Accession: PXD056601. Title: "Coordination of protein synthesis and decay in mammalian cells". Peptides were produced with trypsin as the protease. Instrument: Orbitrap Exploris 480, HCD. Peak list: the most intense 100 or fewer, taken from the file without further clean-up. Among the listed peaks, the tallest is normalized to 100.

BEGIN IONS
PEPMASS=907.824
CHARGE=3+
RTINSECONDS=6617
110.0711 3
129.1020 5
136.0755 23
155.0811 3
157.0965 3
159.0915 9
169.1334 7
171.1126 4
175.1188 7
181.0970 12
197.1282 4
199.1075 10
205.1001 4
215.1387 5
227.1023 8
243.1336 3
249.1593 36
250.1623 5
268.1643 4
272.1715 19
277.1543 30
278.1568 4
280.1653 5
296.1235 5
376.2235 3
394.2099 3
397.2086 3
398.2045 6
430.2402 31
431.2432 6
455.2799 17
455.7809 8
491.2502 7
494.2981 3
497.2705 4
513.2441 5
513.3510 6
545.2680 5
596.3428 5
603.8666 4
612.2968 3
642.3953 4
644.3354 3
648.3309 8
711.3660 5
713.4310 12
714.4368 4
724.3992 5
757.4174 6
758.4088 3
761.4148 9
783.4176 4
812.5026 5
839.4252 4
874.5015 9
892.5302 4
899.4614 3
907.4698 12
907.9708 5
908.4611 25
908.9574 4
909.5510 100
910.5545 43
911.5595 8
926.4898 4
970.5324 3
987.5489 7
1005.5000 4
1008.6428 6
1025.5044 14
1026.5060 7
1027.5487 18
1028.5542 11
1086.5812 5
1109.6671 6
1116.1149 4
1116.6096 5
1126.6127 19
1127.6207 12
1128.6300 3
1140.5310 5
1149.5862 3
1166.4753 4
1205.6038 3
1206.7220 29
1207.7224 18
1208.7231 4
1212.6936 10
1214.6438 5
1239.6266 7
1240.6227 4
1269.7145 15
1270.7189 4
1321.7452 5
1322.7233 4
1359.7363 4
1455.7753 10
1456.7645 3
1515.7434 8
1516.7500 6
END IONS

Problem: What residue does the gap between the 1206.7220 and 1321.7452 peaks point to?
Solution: The interval measures 115.0232 and matches aspartate (D), residue mass 115.0269.

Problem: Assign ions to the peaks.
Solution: 175.1188 y1, 272.1715 y2, 513.3510 y4, 642.3953 y5, 713.4310 y6, 812.5026 y7, 909.5510 y8, 455.2799 y8^2, 1109.6671 y10, 1206.7220 y11, 603.8666 y11^2, 1321.7452 y12, 1116.1149 y21^2, 277.1543 b2, 376.2235 b3, 491.2502 b4, 1086.5812 b10, 1214.6438 b12, 1515.7434 b14, 892.5302 y8-NH3, 249.1593 a2, 129.1020 int VG-CO, 157.0965 int VG, 169.1334 int VP-CO, 171.1126 int VA, 181.0970 int PT-H2O, 197.1282 int VP, 199.1075 int PT, 215.1387 int EI-CO, 243.1336 int EI, 268.1643 int PVA, 397.2086 int PVAE, 398.2045 int PDGK, 494.2981 int PTVPV, 497.2705 int PDGKV, 596.3428 int PDGKVV, 136.0755 Y immonium, 159.0915 W immonium, 250.1623 a2 isotope, 278.1568 b2 isotope, 455.7809 y8^2 isotope, 714.4368 y6 isotope, 910.5545 y8 isotope, 911.5595 y8 2nd isotope, 1116.6096 y21^2 isotope, 1207.7224 y11 isotope, 1208.7231 y11 2nd isotope, 1516.7500 b14 isotope

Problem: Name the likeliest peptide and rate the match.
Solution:
1. YLVDPDGKVVGAWDPTVPVAEIKPR (confidence 0.99)
Probably co-isolated: TMQGEGPQLLLSEAVSR, charge 2, m/z 908.47; its peaks: 648.3309 y6, 761.4148 y7, 874.5015 y8, 1212.6936 y11, 1269.7145 y12, 1455.7753 y14